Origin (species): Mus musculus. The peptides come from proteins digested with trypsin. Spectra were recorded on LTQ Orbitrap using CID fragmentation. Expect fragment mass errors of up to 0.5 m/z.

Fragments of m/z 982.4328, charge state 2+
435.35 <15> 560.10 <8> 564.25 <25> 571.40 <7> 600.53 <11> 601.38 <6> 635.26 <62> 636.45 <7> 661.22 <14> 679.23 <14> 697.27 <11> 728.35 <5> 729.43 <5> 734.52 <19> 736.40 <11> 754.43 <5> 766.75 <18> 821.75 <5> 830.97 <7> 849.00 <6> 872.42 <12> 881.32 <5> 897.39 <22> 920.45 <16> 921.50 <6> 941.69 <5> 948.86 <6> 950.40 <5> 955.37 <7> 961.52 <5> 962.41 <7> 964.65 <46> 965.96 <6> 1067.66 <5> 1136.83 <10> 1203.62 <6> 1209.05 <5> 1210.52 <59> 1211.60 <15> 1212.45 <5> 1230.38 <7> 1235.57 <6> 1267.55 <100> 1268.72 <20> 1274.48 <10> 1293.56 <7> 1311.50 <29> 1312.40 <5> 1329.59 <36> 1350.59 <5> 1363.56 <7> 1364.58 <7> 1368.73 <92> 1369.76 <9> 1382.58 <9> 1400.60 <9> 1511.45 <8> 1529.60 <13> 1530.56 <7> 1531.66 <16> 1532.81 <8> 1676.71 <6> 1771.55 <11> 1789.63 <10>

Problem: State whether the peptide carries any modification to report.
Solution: Yes, it carries oxidation on M15.

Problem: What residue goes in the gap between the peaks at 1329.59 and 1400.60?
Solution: The spacing of 71.01 matches alanine (A), whose residue mass is 71.04.

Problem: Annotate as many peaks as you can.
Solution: 1267.55 y11, 1368.73 y12, 635.26 y5, 1210.52 y10, 1329.59 b12, 1311.50 b12-H2O, 564.25 y4, 897.39 y7, 1268.72 y11 M+1, 734.52 y6, 766.75 y13²⁺, 1531.66 y13, 1211.60 y10 M+1, 435.35 y3, 679.23 b6-H2O, 1529.60 b14, 872.42 y15-H2O²⁺, 697.27 b6, 1789.63 b16, 1400.60 b13, 1382.58 b13-H2O, 1369.76 y12 M+1, 1532.81 y13 M+1, 1530.56 b14 M+1, 1230.38 b11, 830.97 y14²⁺, 962.41 b9-H2O, 636.45 y5 M+1, 1676.71 b15, 1350.59 y12-H2O, 754.43 b7, 881.32 y15²⁺, 1312.40 b12-H2O M+1

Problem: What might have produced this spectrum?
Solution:
* DSTEYTGPESYVAEM[+15.9949]IR (prob. 99%)

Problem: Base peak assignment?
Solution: m/z 1267.55 is identified as y11, representing the last 11 residues (GPESYVAEMIR), charge 1+.

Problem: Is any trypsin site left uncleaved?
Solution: Count: 0.